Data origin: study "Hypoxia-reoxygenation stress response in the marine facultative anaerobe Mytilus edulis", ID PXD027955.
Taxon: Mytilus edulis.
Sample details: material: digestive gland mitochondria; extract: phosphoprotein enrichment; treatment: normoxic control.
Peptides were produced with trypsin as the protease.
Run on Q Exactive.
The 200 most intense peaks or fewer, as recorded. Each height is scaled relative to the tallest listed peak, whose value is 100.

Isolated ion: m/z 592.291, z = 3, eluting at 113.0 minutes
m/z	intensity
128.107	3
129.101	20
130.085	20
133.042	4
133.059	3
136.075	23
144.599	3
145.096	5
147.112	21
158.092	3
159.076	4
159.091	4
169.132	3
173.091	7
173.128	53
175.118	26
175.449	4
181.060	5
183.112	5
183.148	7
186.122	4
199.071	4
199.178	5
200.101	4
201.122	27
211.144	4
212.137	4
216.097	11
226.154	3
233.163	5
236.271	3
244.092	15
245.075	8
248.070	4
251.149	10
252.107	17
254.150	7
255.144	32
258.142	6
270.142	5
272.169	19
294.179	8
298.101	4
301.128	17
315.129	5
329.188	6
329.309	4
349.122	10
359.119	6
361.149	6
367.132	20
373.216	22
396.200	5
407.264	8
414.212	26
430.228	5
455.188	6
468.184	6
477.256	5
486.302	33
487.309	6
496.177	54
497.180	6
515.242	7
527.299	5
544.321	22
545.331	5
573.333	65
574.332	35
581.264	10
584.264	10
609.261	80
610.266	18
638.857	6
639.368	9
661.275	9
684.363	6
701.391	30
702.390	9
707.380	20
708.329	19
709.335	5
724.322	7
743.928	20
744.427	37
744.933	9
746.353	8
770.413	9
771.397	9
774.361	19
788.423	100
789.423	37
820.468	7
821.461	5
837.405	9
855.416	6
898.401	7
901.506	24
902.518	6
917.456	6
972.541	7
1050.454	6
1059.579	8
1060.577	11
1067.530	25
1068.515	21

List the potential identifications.
HNDELVSC(cam)LYHLFK
Match confidence: confident

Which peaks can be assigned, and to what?
129.101 -> y1-H2O+, 130.085 -> y1-NH3+, 133.042 -> imm(C(cam)), 136.075 -> imm(Y), 147.112 -> y1+, 252.107 -> b2+, 294.179 -> y2+, 349.122 -> b3-H2O+, 359.119 -> internal NDE, 361.149 -> internal SC(cam)L, 367.132 -> b3+, 407.264 -> y3+, 414.212 -> internal LYH, 468.184 -> a4+, 496.177 -> b4+, 497.180 -> b4+ isotope, 527.299 -> y4-NH3+, 544.321 -> y4+, 581.264 -> a5+, 609.261 -> b5+, 610.266 -> b5+ isotope, 707.380 -> y5+, 708.329 -> b6+, 709.335 -> b6+ isotope, 820.468 -> y6+, 1050.454 -> b9-H2O+, 1067.530 -> y8+
Apparently also in the isolation window: SLDQASLSAISQSLTPR, charge 3, m/z 591.98; its peaks: 175.118 -> y1+, 201.122 -> b2+, 272.169 -> y2+, 373.216 -> y3+, 486.302 -> y4+, 515.242 -> b5+, 573.333 -> y5+, 701.391 -> y6+, 788.423 -> y7+, 901.506 -> y8+, 972.541 -> y9+, 1059.579 -> y10+